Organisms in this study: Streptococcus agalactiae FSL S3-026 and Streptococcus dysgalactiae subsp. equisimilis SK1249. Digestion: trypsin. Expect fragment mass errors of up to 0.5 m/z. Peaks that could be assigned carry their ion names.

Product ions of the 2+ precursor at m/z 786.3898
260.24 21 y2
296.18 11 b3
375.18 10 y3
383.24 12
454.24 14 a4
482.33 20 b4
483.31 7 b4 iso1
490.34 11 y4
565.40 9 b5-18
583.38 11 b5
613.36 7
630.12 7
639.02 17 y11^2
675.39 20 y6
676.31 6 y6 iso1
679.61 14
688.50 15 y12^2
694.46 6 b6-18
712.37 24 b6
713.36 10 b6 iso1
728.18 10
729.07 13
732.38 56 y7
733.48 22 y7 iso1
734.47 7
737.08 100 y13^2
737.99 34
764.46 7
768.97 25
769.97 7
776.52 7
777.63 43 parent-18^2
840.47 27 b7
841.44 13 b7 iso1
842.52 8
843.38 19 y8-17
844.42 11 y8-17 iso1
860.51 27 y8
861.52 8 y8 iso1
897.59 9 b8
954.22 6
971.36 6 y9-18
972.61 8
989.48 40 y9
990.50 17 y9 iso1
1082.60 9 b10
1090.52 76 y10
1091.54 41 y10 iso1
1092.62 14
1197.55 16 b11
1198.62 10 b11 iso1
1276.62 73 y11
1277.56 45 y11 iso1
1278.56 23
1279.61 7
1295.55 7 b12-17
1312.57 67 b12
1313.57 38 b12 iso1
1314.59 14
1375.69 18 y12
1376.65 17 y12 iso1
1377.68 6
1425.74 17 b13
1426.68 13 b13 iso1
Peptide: VPVWTEQGGQDDIK (99%)
PTMs: none
Calculated mass: 1570.7627 Da
Matched intensity: 82%
Bond coverage: 12 of 13
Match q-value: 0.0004